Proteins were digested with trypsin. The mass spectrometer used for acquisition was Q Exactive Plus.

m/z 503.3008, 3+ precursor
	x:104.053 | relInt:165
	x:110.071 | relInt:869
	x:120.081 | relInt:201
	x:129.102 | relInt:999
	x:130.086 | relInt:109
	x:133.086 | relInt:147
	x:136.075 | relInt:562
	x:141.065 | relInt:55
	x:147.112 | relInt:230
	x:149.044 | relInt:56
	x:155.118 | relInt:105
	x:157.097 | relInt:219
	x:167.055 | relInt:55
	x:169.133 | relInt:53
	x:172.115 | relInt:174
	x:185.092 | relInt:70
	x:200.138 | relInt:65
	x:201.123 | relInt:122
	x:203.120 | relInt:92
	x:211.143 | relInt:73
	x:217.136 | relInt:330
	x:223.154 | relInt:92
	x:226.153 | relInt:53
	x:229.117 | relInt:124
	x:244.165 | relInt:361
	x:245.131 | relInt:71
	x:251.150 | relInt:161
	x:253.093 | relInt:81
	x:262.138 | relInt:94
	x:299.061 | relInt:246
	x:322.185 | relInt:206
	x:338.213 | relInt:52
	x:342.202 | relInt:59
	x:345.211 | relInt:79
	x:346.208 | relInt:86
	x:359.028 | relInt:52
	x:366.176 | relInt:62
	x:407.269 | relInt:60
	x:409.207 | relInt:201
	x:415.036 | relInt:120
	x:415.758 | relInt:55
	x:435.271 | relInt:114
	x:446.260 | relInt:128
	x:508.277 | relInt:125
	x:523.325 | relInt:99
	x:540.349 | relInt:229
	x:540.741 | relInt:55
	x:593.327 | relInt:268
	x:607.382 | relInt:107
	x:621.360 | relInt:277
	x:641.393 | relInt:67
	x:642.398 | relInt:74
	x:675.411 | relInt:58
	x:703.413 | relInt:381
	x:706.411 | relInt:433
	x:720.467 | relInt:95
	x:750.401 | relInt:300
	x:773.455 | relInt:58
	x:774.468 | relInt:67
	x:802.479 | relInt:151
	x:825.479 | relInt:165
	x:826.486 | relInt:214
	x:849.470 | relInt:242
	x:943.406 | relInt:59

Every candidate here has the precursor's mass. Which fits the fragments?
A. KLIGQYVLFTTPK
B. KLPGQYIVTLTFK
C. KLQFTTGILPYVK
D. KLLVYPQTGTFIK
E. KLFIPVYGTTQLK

Choice A, KLIGQYVLFTTPK. b and y ions that find a matching peak: 9 for A, 1 for B, 1 for C, 2 for D and 1 for E.

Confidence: 0.99
Peak annotations: 147.112 y1 | 244.165 y2 | 345.211 y3 | 446.260 y4 | 593.327 y5 | 706.411 y6 | 540.349 b5 | 703.413 b6 | 802.479 b7 | 129.102 y1-18 | 130.086 y1-17 | 226.153 y2-18 | 169.133 b3-18^2+ | 523.325 b5-17 | 120.081 imm F | 136.075 imm Y